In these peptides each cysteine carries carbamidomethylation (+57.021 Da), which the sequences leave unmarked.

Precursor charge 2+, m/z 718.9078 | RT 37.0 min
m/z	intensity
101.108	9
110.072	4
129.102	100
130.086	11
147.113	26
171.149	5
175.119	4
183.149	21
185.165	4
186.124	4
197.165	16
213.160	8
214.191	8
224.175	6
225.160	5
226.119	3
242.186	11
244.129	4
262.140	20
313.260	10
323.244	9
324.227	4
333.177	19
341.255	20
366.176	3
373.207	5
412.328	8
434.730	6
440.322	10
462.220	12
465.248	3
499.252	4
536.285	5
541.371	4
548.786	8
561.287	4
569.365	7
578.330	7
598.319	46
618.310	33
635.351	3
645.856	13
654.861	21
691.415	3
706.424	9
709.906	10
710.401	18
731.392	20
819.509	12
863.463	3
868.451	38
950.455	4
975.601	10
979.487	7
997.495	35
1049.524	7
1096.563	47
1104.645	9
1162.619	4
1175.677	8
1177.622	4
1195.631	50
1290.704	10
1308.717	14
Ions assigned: 147.11 = y1, 262.14 = y2, 333.18 = y3, 462.22 = y4, 561.29 = y5, 618.31 = y6, 731.39 = y7, 868.45 = y8, 434.73 = y8++, 997.50 = y9, 499.25 = y9++, 1096.56 = y10, 548.79 = y10++, 1195.63 = y11, 598.32 = y11++, 1308.72 = y12, 654.86 = y12++, 242.19 = b2, 341.26 = b3, 440.32 = b4, 569.37 = b5, 706.42 = b6, 819.51 = b7, 975.60 = b9, 1104.65 = b10, 1175.68 = b11, 1290.70 = b12, 645.86 = b12++, 129.10 = y1-H2O, 130.09 = y1-NH3, 244.13 = y2-H2O, 979.49 = y9-H2O, 1177.62 = y11-H2O, 224.18 = b2-H2O, 225.16 = b2-NH3, 323.24 = b3-H2O, 324.23 = b3-NH3, 101.11 = a1, 214.19 = a2, 313.26 = a3, 412.33 = a4, 541.37 = a5, 709.91 = precursor-H2O++, 710.40 = precursor-NH3++, 185.17 = internal IV-CO, 213.16 = internal IV, 366.18 = internal VEH, 465.25 = internal VVEH, 110.07 = immonium H
Rank 1: KIVVEHLGVEADK 0.99
Theoretical neutral mass: 1435.8035 Da | Precursor mass error: -1.7 ppm | Bonds covered: 12 of 12 | From protein: Acyl carrier protein (acpP, A0A3G8M9P0) | Residues: 10-22 | Observed mass: 1435.801 Da | Order not shown by the fragments: none

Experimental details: This sample is of Methylocystis hydrogenophila origin. The sample: strain: SC2; material: cells. The sample was digested using trypsin. The instrument was Q Exactive.